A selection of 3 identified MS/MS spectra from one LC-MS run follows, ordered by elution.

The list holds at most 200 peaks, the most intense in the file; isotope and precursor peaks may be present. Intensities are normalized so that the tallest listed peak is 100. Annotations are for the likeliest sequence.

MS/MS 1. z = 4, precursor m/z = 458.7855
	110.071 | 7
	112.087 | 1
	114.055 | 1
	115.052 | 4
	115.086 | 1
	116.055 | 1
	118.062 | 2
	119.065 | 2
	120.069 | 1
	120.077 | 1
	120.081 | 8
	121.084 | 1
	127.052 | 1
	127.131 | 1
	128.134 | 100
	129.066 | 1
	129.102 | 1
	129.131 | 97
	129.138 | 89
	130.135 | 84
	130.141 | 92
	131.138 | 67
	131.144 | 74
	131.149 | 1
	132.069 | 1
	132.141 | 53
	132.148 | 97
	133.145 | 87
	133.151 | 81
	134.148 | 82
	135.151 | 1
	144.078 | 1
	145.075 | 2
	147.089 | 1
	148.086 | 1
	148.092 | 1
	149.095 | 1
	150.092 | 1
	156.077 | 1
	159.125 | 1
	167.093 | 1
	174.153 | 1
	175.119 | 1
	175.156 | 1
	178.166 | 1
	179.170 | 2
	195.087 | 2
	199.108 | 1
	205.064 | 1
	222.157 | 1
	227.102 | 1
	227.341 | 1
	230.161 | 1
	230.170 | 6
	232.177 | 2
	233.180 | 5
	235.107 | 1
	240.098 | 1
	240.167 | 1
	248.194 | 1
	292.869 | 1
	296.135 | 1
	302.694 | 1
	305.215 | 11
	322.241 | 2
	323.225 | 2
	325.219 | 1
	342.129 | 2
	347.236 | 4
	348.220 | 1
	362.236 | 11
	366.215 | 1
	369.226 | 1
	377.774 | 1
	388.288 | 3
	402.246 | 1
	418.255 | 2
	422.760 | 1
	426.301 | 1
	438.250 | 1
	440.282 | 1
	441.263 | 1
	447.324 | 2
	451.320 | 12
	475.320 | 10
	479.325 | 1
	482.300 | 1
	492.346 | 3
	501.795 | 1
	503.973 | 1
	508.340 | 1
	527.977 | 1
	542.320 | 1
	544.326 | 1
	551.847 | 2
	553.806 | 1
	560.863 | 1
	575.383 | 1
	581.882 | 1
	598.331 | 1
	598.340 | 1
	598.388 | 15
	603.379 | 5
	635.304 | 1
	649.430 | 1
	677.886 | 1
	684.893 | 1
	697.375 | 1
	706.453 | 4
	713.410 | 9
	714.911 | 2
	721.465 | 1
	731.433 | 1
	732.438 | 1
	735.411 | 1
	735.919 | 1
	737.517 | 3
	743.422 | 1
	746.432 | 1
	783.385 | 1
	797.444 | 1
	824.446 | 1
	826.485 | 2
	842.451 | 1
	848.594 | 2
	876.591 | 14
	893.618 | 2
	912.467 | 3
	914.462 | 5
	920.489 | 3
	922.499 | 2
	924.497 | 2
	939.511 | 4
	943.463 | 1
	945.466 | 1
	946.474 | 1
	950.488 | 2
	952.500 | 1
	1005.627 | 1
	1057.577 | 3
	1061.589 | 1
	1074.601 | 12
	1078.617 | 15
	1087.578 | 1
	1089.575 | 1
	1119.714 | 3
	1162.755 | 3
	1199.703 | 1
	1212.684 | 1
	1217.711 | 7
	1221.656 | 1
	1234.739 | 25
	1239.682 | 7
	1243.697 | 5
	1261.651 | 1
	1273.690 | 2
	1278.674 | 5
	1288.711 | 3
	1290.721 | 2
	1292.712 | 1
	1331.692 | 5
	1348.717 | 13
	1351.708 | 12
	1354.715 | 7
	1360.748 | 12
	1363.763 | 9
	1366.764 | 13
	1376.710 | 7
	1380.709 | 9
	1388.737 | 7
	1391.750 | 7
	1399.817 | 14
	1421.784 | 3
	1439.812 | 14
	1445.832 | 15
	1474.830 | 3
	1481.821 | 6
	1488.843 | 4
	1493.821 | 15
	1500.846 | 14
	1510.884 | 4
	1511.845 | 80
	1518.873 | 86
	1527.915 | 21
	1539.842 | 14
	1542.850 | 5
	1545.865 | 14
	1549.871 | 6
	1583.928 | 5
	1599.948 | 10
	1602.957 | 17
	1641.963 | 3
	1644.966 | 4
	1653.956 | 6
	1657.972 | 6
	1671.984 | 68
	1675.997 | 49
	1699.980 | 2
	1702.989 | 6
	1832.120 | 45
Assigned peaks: 451.320 (y1); 598.388 (y2); 713.410 (y3); 842.451 (y4); 939.511 (y5); 737.517 (b1); 893.618 (b2); 1119.714 (b4); 1234.739 (b5); 824.446 (y4-18); 876.591 (b2-17); 551.847 (b4-17^2); 1217.711 (b5-17); 1832.120 (p); 112.087 (imm R-17); 120.081 (imm F); 305.215 (whole tag); 127.131 (tag reporter); 128.134 (tag reporter); 129.131 (tag reporter); 129.138 (tag reporter); 130.135 (tag reporter); 130.141 (tag reporter); 131.138 (tag reporter); 131.144 (tag reporter); 131.149 (tag reporter); 132.141 (tag reporter); 132.148 (tag reporter); 133.145 (tag reporter); 133.151 (tag reporter); 134.148 (tag reporter); 135.151 (tag reporter); 121.084 (imm F M+1)
Call: [TMTpro]-K[TMTpro]RPEDFK[TMTpro] (90%)

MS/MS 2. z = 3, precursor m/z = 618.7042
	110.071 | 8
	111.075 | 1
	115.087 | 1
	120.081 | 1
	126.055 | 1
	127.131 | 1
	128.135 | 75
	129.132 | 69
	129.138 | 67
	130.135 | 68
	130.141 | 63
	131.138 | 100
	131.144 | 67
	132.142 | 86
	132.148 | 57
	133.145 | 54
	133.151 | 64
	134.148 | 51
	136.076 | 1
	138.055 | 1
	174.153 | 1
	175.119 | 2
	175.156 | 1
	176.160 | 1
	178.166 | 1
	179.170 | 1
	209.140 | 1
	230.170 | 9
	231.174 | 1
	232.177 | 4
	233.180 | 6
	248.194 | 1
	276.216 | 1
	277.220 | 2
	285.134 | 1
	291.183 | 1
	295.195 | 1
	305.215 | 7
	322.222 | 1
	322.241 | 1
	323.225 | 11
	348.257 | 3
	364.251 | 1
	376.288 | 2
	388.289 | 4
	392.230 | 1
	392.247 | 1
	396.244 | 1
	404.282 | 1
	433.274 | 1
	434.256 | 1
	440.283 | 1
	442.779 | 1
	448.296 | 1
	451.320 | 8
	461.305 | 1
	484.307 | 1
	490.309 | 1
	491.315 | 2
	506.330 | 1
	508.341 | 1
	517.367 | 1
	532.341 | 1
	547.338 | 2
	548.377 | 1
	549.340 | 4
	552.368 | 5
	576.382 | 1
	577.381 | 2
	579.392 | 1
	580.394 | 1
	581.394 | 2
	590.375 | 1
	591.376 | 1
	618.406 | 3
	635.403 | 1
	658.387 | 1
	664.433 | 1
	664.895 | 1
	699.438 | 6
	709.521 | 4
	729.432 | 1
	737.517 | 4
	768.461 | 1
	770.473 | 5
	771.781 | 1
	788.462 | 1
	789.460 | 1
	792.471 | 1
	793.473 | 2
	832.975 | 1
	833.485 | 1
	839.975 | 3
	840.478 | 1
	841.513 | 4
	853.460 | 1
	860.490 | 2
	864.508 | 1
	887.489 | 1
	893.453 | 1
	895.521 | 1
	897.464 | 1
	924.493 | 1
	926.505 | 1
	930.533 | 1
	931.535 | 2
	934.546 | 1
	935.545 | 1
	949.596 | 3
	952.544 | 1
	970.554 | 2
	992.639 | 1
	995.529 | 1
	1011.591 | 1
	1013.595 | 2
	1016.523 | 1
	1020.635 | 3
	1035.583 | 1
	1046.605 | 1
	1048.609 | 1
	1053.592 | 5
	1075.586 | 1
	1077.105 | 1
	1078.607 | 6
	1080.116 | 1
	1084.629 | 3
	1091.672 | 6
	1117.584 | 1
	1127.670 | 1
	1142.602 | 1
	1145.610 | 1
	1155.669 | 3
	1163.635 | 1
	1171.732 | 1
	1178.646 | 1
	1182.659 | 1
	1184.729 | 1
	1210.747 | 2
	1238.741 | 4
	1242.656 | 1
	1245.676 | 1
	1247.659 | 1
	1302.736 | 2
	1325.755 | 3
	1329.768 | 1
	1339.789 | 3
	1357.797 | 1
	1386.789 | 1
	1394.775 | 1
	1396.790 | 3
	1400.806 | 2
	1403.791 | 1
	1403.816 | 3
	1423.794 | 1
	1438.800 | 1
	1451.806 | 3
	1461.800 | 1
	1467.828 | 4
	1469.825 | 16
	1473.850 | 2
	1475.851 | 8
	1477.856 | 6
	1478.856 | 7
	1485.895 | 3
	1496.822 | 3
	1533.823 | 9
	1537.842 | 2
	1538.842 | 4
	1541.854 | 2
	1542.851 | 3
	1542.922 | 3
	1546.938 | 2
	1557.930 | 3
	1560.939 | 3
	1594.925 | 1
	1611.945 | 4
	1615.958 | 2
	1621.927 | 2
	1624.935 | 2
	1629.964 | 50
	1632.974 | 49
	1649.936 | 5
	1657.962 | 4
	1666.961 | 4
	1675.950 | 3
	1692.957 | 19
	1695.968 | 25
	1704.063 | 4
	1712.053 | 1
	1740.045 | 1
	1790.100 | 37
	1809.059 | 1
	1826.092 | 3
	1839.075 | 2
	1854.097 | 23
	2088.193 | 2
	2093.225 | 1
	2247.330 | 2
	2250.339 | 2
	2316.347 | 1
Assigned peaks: 451.320 (y1); 552.368 (y2); 699.438 (y3); 770.473 (y4); 841.513 (y5); 970.554 (y6); 1117.584 (y7); 737.517 (b1); 442.779 (b2^2); 1013.595 (b3); 1084.629 (b4); 1155.669 (b5); 1302.736 (b6); 1403.791 (b7); 952.544 (y6-18); 1053.592 (y7-64); 949.596 (b3-64); 1020.635 (b4-64); 1091.672 (b5-64); 1238.741 (b6-64); 1339.789 (b7-64); 709.521 (a1); 1127.670 (a5); 1854.097 (p); 120.081 (imm F); 305.215 (whole tag); 127.131 (tag reporter); 128.135 (tag reporter); 129.132 (tag reporter); 129.138 (tag reporter); 130.135 (tag reporter); 130.141 (tag reporter); 131.138 (tag reporter); 131.144 (tag reporter); 132.142 (tag reporter); 132.148 (tag reporter); 133.145 (tag reporter); 133.151 (tag reporter); 134.148 (tag reporter)
Call: [TMTpro]-K[TMTpro]M[Oxidation]EAAFTK[TMTpro] (90%)

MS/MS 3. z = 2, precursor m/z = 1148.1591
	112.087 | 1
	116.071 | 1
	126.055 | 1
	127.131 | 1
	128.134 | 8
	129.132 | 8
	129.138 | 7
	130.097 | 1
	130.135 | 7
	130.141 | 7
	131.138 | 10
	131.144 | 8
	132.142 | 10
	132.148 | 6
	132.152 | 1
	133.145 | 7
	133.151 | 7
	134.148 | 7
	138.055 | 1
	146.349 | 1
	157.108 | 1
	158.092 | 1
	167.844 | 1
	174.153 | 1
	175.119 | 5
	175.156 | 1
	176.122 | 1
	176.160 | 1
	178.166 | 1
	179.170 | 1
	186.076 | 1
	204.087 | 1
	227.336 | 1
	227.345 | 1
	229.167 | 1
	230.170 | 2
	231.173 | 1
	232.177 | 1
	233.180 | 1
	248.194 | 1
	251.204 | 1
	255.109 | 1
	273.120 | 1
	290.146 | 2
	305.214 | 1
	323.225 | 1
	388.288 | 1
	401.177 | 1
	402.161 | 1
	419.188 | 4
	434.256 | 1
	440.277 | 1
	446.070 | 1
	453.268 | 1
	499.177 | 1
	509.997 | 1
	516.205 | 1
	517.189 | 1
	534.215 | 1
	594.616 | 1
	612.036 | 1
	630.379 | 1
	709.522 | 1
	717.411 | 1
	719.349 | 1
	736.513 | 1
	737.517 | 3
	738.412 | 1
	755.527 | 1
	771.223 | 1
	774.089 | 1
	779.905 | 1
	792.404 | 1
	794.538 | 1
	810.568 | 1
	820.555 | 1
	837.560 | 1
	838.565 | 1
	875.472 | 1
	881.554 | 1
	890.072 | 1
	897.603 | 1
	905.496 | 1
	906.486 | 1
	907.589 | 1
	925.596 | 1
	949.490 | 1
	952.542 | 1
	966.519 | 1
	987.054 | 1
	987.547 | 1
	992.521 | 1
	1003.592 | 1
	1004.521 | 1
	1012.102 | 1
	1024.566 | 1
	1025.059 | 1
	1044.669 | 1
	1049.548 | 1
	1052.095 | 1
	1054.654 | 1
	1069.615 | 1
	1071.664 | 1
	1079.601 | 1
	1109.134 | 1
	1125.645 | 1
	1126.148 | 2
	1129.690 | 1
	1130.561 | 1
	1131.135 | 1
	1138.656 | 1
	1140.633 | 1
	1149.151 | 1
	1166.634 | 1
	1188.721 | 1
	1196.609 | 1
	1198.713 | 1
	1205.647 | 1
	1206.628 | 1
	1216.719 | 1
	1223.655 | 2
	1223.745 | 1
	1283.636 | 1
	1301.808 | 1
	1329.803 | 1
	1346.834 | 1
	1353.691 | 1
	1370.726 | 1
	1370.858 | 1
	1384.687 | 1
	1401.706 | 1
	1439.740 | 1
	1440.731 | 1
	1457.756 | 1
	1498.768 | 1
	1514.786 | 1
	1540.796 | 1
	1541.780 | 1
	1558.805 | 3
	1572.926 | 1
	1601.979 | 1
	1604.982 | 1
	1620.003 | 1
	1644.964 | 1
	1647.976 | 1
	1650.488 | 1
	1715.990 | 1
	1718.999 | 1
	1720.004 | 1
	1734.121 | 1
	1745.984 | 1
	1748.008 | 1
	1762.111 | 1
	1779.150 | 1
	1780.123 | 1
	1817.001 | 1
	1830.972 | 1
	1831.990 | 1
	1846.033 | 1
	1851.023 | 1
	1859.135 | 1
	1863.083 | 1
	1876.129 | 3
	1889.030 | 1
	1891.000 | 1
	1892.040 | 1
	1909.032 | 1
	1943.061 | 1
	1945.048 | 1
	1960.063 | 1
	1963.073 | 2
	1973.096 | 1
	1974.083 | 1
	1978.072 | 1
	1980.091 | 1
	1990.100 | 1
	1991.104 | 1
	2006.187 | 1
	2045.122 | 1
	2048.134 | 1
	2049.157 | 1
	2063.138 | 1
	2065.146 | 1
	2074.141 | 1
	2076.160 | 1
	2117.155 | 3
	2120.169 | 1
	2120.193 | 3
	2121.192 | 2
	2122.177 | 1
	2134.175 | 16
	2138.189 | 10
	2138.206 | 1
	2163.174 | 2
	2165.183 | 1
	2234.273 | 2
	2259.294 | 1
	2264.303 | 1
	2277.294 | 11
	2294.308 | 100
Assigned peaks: 175.119 (y1); 290.146 (y2); 419.188 (y3); 534.215 (y4); 966.519 (y5); 1079.601 (y6); 1166.634 (y7); 1223.655 (y8); 1370.726 (y9); 1457.756 (y10); 1558.805 (y11); 779.905 (y11^2); 737.517 (b1); 838.565 (b2); 925.596 (b3); 1129.690 (b5); 1216.719 (b6); 1329.803 (b7); 1762.111 (b8); 881.554 (b8^2); 2006.187 (b10); 1003.592 (b10^2); 157.108 (y1-18); 158.092 (y1-17); 273.120 (y2-17); 401.177 (y3-18); 402.161 (y3-17); 516.205 (y4-18); 517.189 (y4-17); 949.490 (y5-17); 1205.647 (y8-18); 1206.628 (y8-17); 1353.691 (y9-17); 1439.740 (y10-18); 1440.731 (y10-17); 1540.796 (y11-18); 1541.780 (y11-17); 820.555 (b2-18); 907.589 (b3-18); 1054.654 (b4-18); 1198.713 (b6-18); 1859.135 (b9-18); 1052.095 (b11-18^2); 709.522 (a1); 810.568 (a2); 897.603 (a3); 1188.721 (a6); 1301.808 (a7); 112.087 (imm R-17); 305.214 (whole tag); 127.131 (tag reporter); 128.134 (tag reporter); 129.132 (tag reporter); 129.138 (tag reporter); 130.135 (tag reporter); 130.141 (tag reporter); 131.138 (tag reporter); 131.144 (tag reporter); 132.142 (tag reporter); 132.148 (tag reporter); 132.152 (tag reporter); 133.145 (tag reporter); 133.151 (tag reporter); 134.148 (tag reporter); 176.122 (y1 M+1)
Call: [TMTpro]-K[TMTpro]TSFGSLK[TMTpro]DEDR (90%)

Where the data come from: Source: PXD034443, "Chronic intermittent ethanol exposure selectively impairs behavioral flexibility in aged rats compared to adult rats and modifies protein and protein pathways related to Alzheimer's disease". Sample source (organism): Rattus norvegicus. Recorded for this sample: material: hippocampus; time: aged (70 weeks old at start); tmt mix: ethanol gavage and water gavage rats; fraction: 12. Proteins were proteolysed with trypsin. The mass spectrometer was Q Exactive HF.